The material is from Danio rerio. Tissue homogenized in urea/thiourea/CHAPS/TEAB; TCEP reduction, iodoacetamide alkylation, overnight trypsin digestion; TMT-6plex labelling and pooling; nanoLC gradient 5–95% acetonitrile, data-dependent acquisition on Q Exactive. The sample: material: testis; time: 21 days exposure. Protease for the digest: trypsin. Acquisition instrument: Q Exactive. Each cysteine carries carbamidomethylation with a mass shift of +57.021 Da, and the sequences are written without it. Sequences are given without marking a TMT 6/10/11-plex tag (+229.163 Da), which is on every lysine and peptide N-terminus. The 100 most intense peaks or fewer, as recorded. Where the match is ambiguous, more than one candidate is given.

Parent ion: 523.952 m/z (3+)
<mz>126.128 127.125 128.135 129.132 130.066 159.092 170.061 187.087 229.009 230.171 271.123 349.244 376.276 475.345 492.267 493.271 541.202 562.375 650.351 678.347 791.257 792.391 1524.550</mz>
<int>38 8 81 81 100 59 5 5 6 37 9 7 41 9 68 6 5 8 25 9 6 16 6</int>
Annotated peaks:
376.276	y1 +K
475.345	y2 +V
562.375	y3 +S
492.267	b2 +FD
678.347	b3 +W
349.244	a1
650.351	a3
159.092	W immonium
230.171	whole tag
126.128	reporter ion
127.125	reporter ion
128.135	reporter ion
129.132	reporter ion
493.271	b2 M+1
Ranking:
* FDWWGSSVK	99%
Modifications: only the fixed ones
Elemental formula: C70[13C]8H110N14[15N]2O18
Monoisotopic mass: 1568.8393 Da
From protein: Elastase 3 like isoform X1 (ela3l, A0A8M9QDY3)
Measured neutral mass: 1568.834 Da
Residues the ladder does not order: F1-D2, W4-S6